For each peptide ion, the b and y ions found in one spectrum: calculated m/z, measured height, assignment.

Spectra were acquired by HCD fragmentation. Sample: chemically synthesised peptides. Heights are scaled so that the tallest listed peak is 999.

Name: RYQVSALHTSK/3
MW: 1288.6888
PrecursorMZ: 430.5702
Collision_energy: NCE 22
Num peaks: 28
147.113 73 y1
224.619 236 b3^2
234.145 54 y2
236.629 227 y4^2
274.153 88 b4^2
293.171 193 y5^2
317.669 355 b5^2
320.172 117 b2
328.690 130 y6^2
335.193 225 y3
353.188 42 b6^2
372.206 352 y7^2
409.730 24 b7^2
421.740 69 y8^2
448.230 999 b3
472.251 546 y4
478.259 192 b8^2
485.769 8 y9^2
528.783 105 b9^2
547.299 476 b4
572.299 121 b10^2
585.336 366 y5
634.331 141 b5
656.373 484 y6
705.368 384 b6
743.405 536 y7
818.452 155 b7
842.473 49 y8

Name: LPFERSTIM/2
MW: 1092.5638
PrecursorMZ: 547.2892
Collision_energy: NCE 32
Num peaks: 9
150.058 454 y1
211.144 112 b2
263.142 89 y2
416.222 225 b7^2
490.747 999 y8^2
736.366 305 y6
831.436 356 b7
883.434 795 y7
980.487 560 y8

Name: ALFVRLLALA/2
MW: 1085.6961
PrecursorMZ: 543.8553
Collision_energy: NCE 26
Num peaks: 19
185.128 309 b2
203.139 237 y2
274.176 66 y3
294.187 8 b5^2
332.197 43 b3
350.729 28 b6^2
407.271 51 b7^2
442.789 121 b8^2
451.795 19 y8^2
499.331 17 b9^2
587.366 40 b5
656.445 66 y6
700.450 161 b6
755.514 134 y7
813.535 384 b7
884.572 999 b8
902.582 458 y8
997.656 122 b9
1015.666 14 y9

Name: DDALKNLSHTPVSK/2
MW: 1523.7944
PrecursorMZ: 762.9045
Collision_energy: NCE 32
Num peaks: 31
147.113 86 y1
231.061 227 b2
234.145 442 y2
302.098 916 b3
333.213 51 y3
415.182 219 b4
430.266 999 y4
491.769 24 y9^2
497.751 74 b9^2
531.314 208 y5
543.277 33 b5
548.275 139 b10^2
555.817 183 y10^2
596.801 47 b11^2
612.359 123 y11^2
646.336 95 b12^2
647.878 208 y12^2
657.320 133 b6
668.373 90 y6
689.852 78 b13^2
705.391 128 y13^2
755.405 251 y7
770.404 86 b7
857.436 50 b8
868.489 193 y8
982.532 458 y9
994.495 122 b9
1095.543 295 b10
1110.627 279 y10
1223.711 31 y11
1291.664 63 b12

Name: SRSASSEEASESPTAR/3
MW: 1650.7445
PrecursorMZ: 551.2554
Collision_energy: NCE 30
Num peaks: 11
417.683 122 b8^2
444.257 644 y4
489.242 137 b5
531.289 999 y5
576.274 123 b6
660.331 395 y6
705.316 677 b7
747.363 801 y7
818.400 379 y8
834.359 675 b8
905.396 276 b9

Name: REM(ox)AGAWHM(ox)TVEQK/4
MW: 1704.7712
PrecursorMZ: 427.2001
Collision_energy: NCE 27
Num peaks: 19
147.113 167 y1
217.097 936 b3^2
252.615 150 b4^2
275.171 175 y2
281.126 91 b5^2
286.151 604 b2
404.214 138 y3
433.186 999 b3
444.716 348 y7^2
503.282 80 y4
504.223 185 b4
537.755 398 y8^2
561.245 281 b5
573.274 371 y9^2
601.785 814 y10^2
604.330 151 y5
637.303 287 y11^2
751.365 205 y6
888.424 143 y7

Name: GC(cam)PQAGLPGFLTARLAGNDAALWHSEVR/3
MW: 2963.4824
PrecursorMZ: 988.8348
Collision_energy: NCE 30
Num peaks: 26
175.119 78 y1
218.059 166 b2
274.187 97 y2
443.171 38 b4
490.262 35 y4
514.208 136 b5
571.229 57 b6
627.321 50 y5
684.313 170 b7
770.409 47 b15^2
813.400 42 y6
883.458 23 y16^2
926.484 25 y7
933.982 21 y17^2
997.521 25 y8
1064.058 27 y19^2
1068.558 119 y9
1092.569 33 y20^2
1141.095 999 y21^2
1197.637 92 y22^2
1226.148 359 y23^2
1238.121 25 b24^2
1261.667 261 y24^2
1325.696 51 y25^2
1374.222 123 y26^2
1539.810 27 b15

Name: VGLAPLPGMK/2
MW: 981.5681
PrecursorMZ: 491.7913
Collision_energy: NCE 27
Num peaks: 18
147.113 25 y1
157.097 107 b2
270.181 397 b3
278.153 5 y2
321.686 194 y6^2
335.175 6 y3
341.218 147 b4
357.204 42 y7^2
413.746 11 y8^2
432.228 356 y4
438.271 6 b5
442.257 3 y9^2
545.312 27 y5
551.355 12 b6
642.364 999 y6
713.401 380 y7
826.486 93 y8
883.507 268 y9

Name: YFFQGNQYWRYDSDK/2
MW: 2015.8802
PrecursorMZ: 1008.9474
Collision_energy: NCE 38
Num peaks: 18
147.113 264 y1
262.140 165 y2
311.139 999 b2
349.172 351 y3
458.207 65 b3
464.199 131 y4
627.262 150 y5
783.363 238 y6
853.882 78 y13^2
927.416 44 y14^2
969.442 265 y7
1132.506 320 y8
1260.564 137 y9
1374.607 158 y10
1431.629 566 y11
1559.687 149 y12
1668.723 80 b12
1706.756 160 y13

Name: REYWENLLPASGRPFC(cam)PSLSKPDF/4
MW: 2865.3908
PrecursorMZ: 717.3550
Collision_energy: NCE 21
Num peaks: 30
166.086 1 y1
378.166 14 y3
382.672 8 b5^2
439.693 49 b6^2
445.735 7 y8^2
449.214 4 b3
496.235 199 b7^2
506.261 3 y4
525.750 2 y9^2
552.777 76 b8^2
588.291 462 y16^3
593.293 5 y5
601.304 5 b9^2
625.986 34 y17^3
635.294 10 b4
680.338 4 b11^2
708.849 3 b12^2
754.372 24 y13^2
764.336 12 b5
786.900 3 b13^2
797.888 30 y14^2
833.406 28 y15^2
878.379 123 b6
881.933 999 y16^2
890.462 9 y8
938.475 26 y17^2
988.975 4 b16^2
991.463 235 b7
995.017 3 y18^2
1104.547 145 b8

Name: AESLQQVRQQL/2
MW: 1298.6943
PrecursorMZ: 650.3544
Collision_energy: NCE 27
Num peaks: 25
132.102 24 y1
201.087 429 b2
260.160 87 y2
288.119 444 b3
386.227 3 y6^2
388.219 64 y3
401.203 121 b4
450.257 115 y7^2
456.749 20 b8^2
506.799 75 y8^2
520.778 89 b9^2
544.320 999 y4
550.315 128 y9^2
584.807 253 b10^2
614.836 22 y10^2
643.389 542 y5
657.320 142 b6
756.389 169 b7
771.447 706 y6
899.506 717 y7
912.490 233 b8
1012.590 138 y8
1040.548 170 b9
1099.622 311 y9
1168.607 16 b10

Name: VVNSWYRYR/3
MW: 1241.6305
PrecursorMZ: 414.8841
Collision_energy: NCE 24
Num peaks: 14
175.119 13 y1
199.144 53 b2
313.187 3 b3
329.177 4 y4^2
338.182 5 y2
422.217 9 y5^2
453.235 2 b7^2
465.733 53 y6^2
494.283 1 y3
522.754 999 y7^2
572.288 501 y8^2
657.347 3 y4
843.426 2 y5
930.458 1 y6

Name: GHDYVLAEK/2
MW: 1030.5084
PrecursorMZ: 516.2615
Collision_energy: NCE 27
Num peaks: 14
147.113 370 y1
195.088 882 b2
276.155 147 y2
310.115 210 b3
347.193 189 y3
460.277 105 y4
487.751 312 y8^2
559.345 94 y5
572.246 138 b5
685.330 175 b6
722.408 261 y6
756.367 133 b7
837.435 999 y7
885.410 122 b8